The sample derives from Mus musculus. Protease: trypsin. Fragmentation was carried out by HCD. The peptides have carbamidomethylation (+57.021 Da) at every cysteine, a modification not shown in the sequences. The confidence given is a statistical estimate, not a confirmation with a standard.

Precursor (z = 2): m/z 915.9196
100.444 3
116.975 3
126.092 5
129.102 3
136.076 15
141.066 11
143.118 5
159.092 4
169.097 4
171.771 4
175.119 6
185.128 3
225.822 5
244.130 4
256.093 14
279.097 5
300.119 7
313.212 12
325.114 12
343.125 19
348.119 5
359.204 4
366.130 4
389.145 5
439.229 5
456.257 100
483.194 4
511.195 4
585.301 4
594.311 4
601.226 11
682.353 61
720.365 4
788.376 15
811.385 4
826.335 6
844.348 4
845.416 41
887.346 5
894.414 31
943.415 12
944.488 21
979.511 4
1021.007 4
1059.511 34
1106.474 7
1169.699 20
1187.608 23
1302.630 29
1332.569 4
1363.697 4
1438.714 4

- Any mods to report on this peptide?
  Yes. The peptide carries the following: carbamylation on the N-terminus.

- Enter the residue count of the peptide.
  Length: 15 residues.

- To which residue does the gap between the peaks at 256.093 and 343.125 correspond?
  gap=87.032; residue=serine (S); residue mass=87.032

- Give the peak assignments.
  imm Y: 136.08
b1+: 141.07
imm W: 159.09
y1+: 175.12
internal DK: 244.13
b2+: 256.09
b3-H2O+: 325.11
b3+: 343.13
y3+: 359.20
internal DSW: 389.15
y4-NH3+: 439.23
y4+: 456.26
b4-H2O+: 511.20
y5+: 585.30
y10++: 594.31
y6+: 682.35
y13++: 788.38
y7+: 845.42
b7+: 887.35
y8+: 944.49
y9+: 1059.51
y10+: 1187.61
y11+: 1302.63

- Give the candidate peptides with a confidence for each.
  [Carbamyl]-PDSWDKDVYPEPPSR (90%)

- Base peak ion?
  m/z 456.257 is labelled y4+, which refers to the last 4 residues (PPSR), charge 1+.

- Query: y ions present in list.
  y1, y3, y4, y5, y6, y7, y8, y9, y10, y11 and y13.

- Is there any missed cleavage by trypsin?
  No cut occurred after K6, so the count is 1.

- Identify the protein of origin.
  NADH dehydrogenase [ubiquinone] 1 beta subcomplex subunit 10 (Ndufb10, Q9DCS9), residues 2 to 16.